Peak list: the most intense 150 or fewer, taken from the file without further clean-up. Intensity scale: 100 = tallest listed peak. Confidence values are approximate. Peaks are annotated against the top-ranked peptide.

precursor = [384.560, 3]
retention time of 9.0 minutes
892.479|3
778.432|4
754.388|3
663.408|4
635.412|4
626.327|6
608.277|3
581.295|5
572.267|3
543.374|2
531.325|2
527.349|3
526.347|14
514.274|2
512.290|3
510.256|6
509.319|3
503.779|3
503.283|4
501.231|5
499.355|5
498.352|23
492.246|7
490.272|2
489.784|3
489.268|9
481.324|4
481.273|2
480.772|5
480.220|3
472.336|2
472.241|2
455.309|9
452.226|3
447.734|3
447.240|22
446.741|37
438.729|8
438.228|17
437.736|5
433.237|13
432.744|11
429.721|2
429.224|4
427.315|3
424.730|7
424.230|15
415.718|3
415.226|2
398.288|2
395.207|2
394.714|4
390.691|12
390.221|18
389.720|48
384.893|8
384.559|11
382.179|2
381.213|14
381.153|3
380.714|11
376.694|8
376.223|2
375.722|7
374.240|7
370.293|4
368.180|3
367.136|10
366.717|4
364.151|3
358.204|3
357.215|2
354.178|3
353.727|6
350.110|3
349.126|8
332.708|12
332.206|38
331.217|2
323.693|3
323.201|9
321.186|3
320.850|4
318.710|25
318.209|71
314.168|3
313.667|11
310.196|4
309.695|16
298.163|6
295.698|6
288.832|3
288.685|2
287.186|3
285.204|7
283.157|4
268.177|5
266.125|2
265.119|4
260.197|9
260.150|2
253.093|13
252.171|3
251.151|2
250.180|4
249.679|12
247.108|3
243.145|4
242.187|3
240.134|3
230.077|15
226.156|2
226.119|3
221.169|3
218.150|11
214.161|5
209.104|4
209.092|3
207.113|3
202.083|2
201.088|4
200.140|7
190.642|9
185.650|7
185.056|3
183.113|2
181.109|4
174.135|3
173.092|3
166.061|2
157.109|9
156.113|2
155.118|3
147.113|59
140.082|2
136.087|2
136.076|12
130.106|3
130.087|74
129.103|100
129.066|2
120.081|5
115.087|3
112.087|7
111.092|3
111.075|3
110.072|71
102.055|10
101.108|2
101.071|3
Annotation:
* 147.11 = y1 +K
* 260.20 = y2 +L
* 374.24 = y3 +N
* 489.27 = y4 +D
* 626.33 = y5 +H
* 313.67 = y5++
* 754.39 = y7 +GA
* 285.20 = b2 +RK
* 398.29 = b3 +L
* 455.31 = b4 +G
* 526.35 = b5 +A
* 663.41 = b6 +H
* 332.21 = b6++
* 778.43 = b7 +D
* 389.72 = b7++
* 892.48 = b8 +N
* 446.74 = b8++
* 503.28 = b9++ +L
* 129.10 = y1-H2O
* 130.09 = y1-NH3
* 242.19 = y2-H2O
* 357.22 = y3-NH3
* 472.24 = y4-NH3
* 268.18 = b2-NH3
* 190.64 = b3-H2O++
* 509.32 = b5-NH3
* 323.20 = b6-H2O++
* 323.69 = b6-NH3++
* 380.71 = b7-H2O++
* 437.74 = b8-H2O++
* 438.23 = b8-NH3++
* 370.29 = a3
* 427.32 = a4
* 498.35 = a5
* 635.41 = a6
* 384.56 = precursor+++
* 101.07 = int GA-CO
* 129.07 = int GA
* 181.11 = int AH-CO
* 202.08 = int DN-CO
* 209.10 = int AH
* 230.08 = int DN
* 253.09 = int HD
* 266.13 = int GAH
* 367.14 = int HDN
* 381.15 = int GAHD
* 480.22 = int HDNL
* 101.11 = imm K
* 110.07 = imm H
* 112.09 = imm R-NH3
* 111.08 = imm H isotope
* 130.11 = y1-H2O isotope
* 314.17 = y5++ isotope
* 332.71 = b6++ isotope
* 384.89 = precursor+++ isotope
* 390.22 = b7++ isotope
* 438.73 = b8-NH3++ isotope
* 447.24 = b8++ isotope
* 490.27 = y4 isotope
* 499.36 = a5 isotope
* 527.35 = b5 isotope
Likeliest peptide: RKLGAHDNLK
Reliability: very high
Modified residues: none
Monoisotopic mass: 1150.6571 Da
Share of listed intensity explained: 61%
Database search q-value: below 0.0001
Order not fixed by the main ion series: R1-K2

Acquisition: The biological material was derived from Mus musculus. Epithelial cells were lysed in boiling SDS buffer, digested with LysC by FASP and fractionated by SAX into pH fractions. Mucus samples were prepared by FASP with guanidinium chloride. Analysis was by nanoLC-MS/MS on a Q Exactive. The sample: fraction: SAX fraction pH 11. The fragments were produced by HCD.